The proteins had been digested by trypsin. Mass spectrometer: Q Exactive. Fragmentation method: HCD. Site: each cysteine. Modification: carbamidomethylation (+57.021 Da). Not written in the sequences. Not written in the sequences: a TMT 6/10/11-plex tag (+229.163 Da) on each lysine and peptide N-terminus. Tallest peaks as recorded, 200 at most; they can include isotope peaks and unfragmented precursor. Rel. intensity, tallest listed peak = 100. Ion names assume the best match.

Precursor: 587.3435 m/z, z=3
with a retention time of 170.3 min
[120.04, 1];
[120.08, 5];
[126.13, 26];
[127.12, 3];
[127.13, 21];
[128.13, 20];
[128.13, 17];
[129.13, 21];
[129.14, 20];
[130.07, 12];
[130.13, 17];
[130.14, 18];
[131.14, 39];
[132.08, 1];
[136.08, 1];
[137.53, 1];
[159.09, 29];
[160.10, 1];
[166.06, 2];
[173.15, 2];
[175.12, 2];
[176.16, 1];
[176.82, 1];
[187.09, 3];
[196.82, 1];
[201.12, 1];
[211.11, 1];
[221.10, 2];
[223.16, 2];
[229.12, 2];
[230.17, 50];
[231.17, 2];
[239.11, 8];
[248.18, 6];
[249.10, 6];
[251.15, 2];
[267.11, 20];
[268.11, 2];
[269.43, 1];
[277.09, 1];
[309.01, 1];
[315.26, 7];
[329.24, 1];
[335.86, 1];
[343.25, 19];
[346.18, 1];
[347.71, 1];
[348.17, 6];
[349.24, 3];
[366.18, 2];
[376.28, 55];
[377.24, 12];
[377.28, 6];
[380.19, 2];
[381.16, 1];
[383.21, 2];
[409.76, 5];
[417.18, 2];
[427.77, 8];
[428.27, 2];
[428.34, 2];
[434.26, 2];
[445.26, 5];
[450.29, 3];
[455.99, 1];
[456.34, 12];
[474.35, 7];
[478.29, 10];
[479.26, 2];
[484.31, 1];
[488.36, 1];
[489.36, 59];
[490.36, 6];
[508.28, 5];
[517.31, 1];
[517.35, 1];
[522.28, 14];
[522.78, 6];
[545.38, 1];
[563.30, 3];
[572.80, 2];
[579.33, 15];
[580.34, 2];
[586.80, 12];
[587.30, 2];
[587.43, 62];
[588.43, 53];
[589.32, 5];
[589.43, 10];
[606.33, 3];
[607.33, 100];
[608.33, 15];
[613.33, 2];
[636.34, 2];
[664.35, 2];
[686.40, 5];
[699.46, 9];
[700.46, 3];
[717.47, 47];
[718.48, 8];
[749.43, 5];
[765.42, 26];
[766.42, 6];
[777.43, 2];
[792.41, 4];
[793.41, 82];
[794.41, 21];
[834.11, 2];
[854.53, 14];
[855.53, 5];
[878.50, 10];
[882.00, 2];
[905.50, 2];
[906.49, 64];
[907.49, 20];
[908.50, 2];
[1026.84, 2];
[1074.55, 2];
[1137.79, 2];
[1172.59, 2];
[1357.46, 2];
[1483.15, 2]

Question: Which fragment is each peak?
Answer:
y1: 376.28
y2: 489.36
y4: 717.47
y5: 854.53
y5 2+: 427.77
y6 2+: 484.31
b1: 377.24
b2: 478.29
b3: 607.33
b4: 793.41
b5: 906.49
b6 2+: 522.28
b7: 1172.59
b8 2+: 636.34
y4-H2O: 699.46
b3-H2O: 589.32
a1: 349.24
a2: 450.29
a3: 579.33
a4: 765.42
a5: 878.50
internal EV-CO: 201.12
internal EV-H2O: 211.11
internal LH-CO: 223.16
internal EV: 229.12
internal HE-CO: 239.11
internal HE-H2O: 249.10
internal LH: 251.15
internal HE: 267.11
internal HEV-H2O: 348.17
internal HEV: 366.18
internal LHE: 380.19
internal TEW: 417.18
internal LHEV: 479.26
imm. F: 120.08
imm. W: 159.09
whole tag: 230.17
reporter ion: 126.13
reporter ion: 127.12
reporter ion: 127.13
reporter ion: 128.13
reporter ion: 128.13
reporter ion: 129.13
reporter ion: 129.14
reporter ion: 130.13
reporter ion: 130.14
reporter ion: 131.14
imm. W iso1: 160.10
whole tag iso1: 231.17
internal HE iso1: 268.11
y1 iso1: 377.28
y5 2+ iso1: 428.27
y2 iso1: 490.36
b6 2+ iso1: 522.78
a3 iso1: 580.34
b3 iso1: 608.33
y4-H2O iso1: 700.46
y4 iso1: 718.48
a4 iso1: 766.42
b4 iso1: 794.41
y5 iso1: 855.53
b5 iso1: 907.49
b5 iso2: 908.50

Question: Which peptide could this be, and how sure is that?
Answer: FTEWLHEVLK 99%

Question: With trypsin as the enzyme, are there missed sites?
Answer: No site was missed.

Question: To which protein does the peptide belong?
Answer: Transcriptional regulator QRICH1 (QRICH1, Q2TAL8), residues 577 to 586.

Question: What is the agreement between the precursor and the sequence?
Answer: The theoretical m/z is 587.3431, which gives an error of +0.7 ppm.

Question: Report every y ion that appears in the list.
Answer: y1, y2, y4, y5 and y6.